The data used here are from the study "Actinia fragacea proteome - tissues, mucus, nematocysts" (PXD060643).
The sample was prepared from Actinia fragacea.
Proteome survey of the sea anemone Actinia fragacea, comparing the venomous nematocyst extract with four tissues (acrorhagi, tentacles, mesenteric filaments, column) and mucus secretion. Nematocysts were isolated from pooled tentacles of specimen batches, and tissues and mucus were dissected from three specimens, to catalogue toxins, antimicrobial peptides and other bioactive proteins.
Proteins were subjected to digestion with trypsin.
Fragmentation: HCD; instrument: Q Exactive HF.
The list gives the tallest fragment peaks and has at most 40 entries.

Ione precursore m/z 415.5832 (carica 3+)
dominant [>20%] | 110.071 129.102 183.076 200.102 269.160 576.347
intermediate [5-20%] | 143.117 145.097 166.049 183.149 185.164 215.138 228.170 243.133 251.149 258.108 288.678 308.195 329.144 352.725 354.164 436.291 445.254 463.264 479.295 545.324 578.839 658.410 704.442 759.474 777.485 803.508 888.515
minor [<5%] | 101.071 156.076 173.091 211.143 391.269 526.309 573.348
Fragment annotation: 269.160: y2 +HL; 479.295: y4 +PI; 576.347: y5 +P; 288.678: y5^2; 704.442: y6 +K; 352.725: y6^2; 803.508: y7 +V; 200.102: b2 +AQ; 329.144: b3 +E; 251.149: y2-H2O; 578.839: y10-NH3^2; 183.076: b2-NH3; 183.149: internal PI-CO; 211.143: internal PI; 215.138: internal EL-CO; 228.170: internal VK; 243.133: internal EL; 258.108: internal QE; 308.195: internal PPI; 436.291: internal KPPI; 445.254: internal PPIH; 101.071: Imm-Q; 110.071: Imm-H
Leading candidate: AQELVKPPIHL [0.99]
Modified residues: none; Chemical formula: C58H97N15O15; Precursor mass error: -0.9 ppm; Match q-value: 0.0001; From protein: Oligomycin sensitivity conferral protein (LOC116305289, A0A6P8IVB4); Residues: 30-40; Observed mass: 1243.728 Da; Peptide ends: one end was not made by the enzyme; Order not fixed by the main ion series: A1-Q2, P8-I9, H10-L11